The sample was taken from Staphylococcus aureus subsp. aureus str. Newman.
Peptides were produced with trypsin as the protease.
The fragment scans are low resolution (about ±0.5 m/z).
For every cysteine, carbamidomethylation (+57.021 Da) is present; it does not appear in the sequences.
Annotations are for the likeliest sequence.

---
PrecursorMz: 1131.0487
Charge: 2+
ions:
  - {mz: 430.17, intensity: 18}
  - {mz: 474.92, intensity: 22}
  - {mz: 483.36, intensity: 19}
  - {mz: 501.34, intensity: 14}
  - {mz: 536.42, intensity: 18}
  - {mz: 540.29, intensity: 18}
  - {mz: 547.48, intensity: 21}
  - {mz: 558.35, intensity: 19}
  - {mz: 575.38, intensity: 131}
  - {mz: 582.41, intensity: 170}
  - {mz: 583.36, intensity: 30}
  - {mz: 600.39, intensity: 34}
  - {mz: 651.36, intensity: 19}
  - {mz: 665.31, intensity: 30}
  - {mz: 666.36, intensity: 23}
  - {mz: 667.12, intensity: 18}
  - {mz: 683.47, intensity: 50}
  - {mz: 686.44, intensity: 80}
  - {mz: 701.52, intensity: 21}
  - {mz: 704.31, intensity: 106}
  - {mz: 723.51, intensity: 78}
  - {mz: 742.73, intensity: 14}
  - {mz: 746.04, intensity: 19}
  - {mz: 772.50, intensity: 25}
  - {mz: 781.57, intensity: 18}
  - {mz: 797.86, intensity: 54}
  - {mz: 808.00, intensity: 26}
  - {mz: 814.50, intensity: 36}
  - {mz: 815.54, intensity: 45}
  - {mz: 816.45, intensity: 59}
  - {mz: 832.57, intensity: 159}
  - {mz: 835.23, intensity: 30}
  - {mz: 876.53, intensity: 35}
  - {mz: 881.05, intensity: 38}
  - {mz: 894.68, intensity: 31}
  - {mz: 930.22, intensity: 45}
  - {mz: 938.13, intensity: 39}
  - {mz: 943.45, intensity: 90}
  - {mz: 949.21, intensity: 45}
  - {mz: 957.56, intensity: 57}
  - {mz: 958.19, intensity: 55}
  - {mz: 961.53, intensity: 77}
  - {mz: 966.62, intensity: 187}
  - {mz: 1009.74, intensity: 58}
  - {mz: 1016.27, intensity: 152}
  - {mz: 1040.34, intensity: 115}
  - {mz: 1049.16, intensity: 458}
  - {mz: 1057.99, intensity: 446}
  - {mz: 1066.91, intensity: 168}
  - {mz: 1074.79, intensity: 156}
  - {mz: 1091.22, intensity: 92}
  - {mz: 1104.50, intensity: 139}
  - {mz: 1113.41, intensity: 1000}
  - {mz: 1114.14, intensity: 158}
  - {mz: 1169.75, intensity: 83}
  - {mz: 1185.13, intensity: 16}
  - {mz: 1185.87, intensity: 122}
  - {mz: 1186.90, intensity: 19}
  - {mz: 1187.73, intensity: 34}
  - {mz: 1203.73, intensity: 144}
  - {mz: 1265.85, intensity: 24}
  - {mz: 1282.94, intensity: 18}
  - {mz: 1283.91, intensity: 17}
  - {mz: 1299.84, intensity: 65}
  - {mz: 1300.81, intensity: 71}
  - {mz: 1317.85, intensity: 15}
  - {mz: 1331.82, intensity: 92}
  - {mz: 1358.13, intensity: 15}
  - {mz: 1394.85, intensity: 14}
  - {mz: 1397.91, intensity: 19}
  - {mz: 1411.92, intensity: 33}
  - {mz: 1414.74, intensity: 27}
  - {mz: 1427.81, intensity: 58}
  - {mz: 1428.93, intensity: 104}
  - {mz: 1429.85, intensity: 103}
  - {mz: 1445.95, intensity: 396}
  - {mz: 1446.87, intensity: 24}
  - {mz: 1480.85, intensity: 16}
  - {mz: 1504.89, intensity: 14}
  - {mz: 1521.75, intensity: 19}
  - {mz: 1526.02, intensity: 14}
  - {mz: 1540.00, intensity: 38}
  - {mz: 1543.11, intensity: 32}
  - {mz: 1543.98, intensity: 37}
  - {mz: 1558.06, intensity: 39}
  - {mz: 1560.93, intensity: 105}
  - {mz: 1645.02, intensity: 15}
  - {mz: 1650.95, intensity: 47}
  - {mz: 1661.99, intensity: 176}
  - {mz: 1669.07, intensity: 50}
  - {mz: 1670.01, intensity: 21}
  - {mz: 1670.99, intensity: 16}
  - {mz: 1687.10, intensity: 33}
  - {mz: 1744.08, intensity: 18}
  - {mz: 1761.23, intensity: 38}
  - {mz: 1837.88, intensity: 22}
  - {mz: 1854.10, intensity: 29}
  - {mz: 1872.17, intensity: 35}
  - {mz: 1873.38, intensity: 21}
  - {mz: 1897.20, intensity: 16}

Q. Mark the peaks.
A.
y(5)+ 575.38
y(6)+ +E 704.31
y(7)+ +K 832.57
y(8)+ +E 961.53
y(9)+ +L 1074.79
y(10)+ +E 1203.73
y(11)+ +K 1331.82
y(12)+ +N 1445.95
y(12)++ 723.51
y(13)+ +D 1560.93
y(14)+ +T 1661.99
y(15)++ +V 881.05
y(16)++ +N 938.13
y(17)++ +G 966.62
y(18)++ +V 1016.27
y(19)++ +T 1066.91
b(6)+ 600.39
b(7)+ +T 701.52
b(8)+ +D 816.45
b(11)+ +NKE 1187.73
b(12)+ +L 1300.81
b(13)+ +E 1429.85
b(14)+ +K 1558.06
b(15)+ +E 1687.10
b(17)+ +GQ 1872.17
y(6)-H2O+ 686.44
y(7)-H2O+ 814.50
y(7)-NH3+ 815.54
y(12)-H2O+ 1427.81
y(12)-NH3+ 1428.93
b(5)-H2O+ 483.36
b(6)-H2O+ 582.41
b(7)-H2O+ 683.47
b(11)-H2O+ 1169.75
b(13)-H2O+ 1411.92
b(14)-H2O+ 1540.00
b(15)-H2O+ 1669.07
b(17)-H2O+ 1854.10
b(19)-H2O++ 1049.16
b(19)++ or y(19)-H2O++ 1057.99
y(12)+ 13C 1446.87

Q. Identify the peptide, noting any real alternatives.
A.
- ETVGNVTDNKELEKEGQQDK [secure]

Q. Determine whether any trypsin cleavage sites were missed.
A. No cut occurred after K10 and K14, so the count is 2.